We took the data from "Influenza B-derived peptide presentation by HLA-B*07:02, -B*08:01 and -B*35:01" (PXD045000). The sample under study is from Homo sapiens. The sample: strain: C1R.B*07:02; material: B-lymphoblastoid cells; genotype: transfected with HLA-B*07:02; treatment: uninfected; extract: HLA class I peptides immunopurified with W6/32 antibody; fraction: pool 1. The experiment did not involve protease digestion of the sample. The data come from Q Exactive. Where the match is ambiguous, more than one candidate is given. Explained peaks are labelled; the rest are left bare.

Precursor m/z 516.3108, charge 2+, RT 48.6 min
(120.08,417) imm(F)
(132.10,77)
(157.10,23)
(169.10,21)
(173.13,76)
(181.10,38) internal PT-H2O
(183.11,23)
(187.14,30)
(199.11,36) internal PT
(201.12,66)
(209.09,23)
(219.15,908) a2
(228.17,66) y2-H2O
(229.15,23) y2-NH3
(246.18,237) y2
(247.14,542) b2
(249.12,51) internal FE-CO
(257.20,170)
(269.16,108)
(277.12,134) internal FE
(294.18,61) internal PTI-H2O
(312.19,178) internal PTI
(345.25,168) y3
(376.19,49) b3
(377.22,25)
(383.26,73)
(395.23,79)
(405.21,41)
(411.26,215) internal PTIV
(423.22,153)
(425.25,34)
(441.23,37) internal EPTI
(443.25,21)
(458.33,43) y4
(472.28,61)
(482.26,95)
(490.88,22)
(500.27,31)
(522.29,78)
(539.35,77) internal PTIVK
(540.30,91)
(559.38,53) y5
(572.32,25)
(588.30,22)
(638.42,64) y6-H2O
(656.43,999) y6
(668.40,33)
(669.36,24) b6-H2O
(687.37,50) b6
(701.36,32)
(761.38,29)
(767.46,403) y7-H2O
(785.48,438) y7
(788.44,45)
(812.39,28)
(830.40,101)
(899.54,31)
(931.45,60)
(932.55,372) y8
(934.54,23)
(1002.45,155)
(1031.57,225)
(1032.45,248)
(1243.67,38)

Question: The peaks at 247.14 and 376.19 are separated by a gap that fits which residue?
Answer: The difference is 129.05, which corresponds to glutamate (E), residue mass 129.04.

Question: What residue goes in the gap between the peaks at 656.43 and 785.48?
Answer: gap=129.05; residue=glutamate (E); residue mass=129.04

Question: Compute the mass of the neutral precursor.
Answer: 1030.607 Da, where the mass equals 2 times (m/z − 1.00728).

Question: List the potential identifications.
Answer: VFEPTIVKV (confidence 0.99)

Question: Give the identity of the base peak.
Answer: Assignment for m/z 656.43: y6, i.e. the last 6 residues (PTIVKV), charge 1+.

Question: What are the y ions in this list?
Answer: y2, y3, y4, y5, y6, y7 and y8.